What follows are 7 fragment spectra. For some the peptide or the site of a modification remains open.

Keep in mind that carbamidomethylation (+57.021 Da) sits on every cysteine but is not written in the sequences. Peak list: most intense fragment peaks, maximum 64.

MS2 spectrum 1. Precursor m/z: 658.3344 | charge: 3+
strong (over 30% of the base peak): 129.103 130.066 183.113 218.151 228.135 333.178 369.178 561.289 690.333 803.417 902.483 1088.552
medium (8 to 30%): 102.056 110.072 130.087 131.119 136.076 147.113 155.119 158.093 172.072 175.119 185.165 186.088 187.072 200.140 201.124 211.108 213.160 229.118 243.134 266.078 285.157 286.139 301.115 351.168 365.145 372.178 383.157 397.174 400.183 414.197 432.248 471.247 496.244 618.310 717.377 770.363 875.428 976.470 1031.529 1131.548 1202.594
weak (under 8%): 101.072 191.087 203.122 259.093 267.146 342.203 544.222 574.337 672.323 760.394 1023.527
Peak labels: none
Best candidate: unknown

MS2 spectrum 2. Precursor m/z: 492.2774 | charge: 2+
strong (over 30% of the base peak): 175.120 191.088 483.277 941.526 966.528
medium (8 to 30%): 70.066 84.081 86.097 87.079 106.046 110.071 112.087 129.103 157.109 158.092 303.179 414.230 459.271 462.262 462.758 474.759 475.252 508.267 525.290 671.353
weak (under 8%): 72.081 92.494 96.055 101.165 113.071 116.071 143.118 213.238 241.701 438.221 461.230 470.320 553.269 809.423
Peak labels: y1 +R = 175.120, y4 +NGL = 459.271, y6 +PD = 671.353, y7^2+ +R = 414.230, b4 = 525.290, y1-H2O = 157.109, y1-NH3 = 158.092, b4-NH3 = 508.267, precursor-H2O^2+ = 483.277, imm(P) = 70.066, imm(L/I) = 86.097, imm(R-NH3) = 112.087
Best candidate: RRPDNGLR, probability 80%

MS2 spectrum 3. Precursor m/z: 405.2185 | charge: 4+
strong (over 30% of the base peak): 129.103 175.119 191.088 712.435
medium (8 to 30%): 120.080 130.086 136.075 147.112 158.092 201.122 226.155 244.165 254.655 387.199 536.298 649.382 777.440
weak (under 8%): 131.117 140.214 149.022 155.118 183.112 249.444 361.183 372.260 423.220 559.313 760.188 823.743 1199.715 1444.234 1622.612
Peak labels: none
Best candidate: no peptide assigned

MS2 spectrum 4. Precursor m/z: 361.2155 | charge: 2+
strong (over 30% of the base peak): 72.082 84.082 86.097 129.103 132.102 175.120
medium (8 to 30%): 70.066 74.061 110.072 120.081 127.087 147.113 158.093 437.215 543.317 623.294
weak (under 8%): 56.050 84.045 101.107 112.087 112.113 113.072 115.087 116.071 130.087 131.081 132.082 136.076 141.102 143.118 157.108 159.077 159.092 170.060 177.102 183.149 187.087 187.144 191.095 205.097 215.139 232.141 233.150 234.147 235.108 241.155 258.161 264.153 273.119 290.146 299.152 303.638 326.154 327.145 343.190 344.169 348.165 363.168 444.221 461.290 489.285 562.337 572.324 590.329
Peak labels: none
Best candidate: none found

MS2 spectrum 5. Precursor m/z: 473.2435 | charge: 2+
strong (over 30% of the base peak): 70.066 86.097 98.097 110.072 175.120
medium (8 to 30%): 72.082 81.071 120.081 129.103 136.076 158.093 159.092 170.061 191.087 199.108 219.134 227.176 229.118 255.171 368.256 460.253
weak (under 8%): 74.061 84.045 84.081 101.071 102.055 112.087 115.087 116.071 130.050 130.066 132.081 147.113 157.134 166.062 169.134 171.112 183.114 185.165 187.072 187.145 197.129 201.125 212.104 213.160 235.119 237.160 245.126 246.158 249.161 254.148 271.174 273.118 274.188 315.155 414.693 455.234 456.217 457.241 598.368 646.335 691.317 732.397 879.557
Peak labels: y1 +R = 175.120, y2 +V = 274.188, y4 +GE = 460.253, y5 +W = 646.335, b2 +EG = 187.072, y1-NH3 = 158.093, y5-NH3^2+ = 315.155, a1 = 102.055, imm(V) = 72.082, imm(E-H2O) = 84.045, imm(L/I) = 86.097, imm(R-NH3) = 112.087, imm(W) = 159.092
Best candidate: EGIWGEVR, probability 65%

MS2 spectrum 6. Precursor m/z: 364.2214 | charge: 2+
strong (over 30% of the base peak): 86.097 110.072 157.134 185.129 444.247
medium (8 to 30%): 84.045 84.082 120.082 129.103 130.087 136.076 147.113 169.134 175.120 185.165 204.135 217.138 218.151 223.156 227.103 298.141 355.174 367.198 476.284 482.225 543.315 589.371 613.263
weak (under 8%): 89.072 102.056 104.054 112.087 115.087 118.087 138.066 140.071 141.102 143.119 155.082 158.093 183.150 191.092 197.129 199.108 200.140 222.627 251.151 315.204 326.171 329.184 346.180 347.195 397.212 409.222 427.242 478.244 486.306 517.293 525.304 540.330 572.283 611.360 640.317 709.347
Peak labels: y1 +K = 147.113, y2 +A = 218.151, y3 +E = 347.195, y4 +P = 444.247, y4^2+ = 222.627, y5 +V = 543.315, b2 +AL = 185.129, y1-H2O = 129.103, y1-NH3 = 130.087, y2-H2O = 200.140, y3-H2O = 329.184, y5-H2O = 525.304, a2 = 157.134, int. VP-CO = 169.134, int. VP = 197.129, int. PE-CO = 199.108, int. PE = 227.103, int. PEA = 298.141, int. VPE = 326.171, int. VPEA = 397.212, imm(E-H2O) = 84.045, imm(K-NH3) = 84.082, imm(L/I) = 86.097, imm(E) = 102.056
Best candidate: ALVPEAK, probability 85%
Matched intensity: 60%; Backbone bonds with an ion: 5 of 6; Order not shown by the fragments: A1-L2

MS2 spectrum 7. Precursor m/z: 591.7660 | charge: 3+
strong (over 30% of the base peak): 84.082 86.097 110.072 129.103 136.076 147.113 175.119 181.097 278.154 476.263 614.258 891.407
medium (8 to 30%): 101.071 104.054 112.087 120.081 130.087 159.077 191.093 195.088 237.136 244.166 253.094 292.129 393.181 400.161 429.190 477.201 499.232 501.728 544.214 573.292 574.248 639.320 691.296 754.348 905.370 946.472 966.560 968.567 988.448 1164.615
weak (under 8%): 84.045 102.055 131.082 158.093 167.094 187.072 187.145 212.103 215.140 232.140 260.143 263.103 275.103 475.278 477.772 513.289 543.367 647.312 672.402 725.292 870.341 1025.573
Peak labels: none
Best candidate: unassigned

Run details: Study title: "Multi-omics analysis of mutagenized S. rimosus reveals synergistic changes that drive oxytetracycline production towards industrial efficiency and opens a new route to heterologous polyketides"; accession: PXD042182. Sample: Streptomyces rimosus subsp. rimosus. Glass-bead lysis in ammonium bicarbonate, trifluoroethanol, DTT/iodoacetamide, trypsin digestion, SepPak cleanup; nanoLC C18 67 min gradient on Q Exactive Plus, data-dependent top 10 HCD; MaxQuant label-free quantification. Proteins were subjected to digestion with trypsin. Fragments with a clear isotope pattern were recalculated as singly charged ions.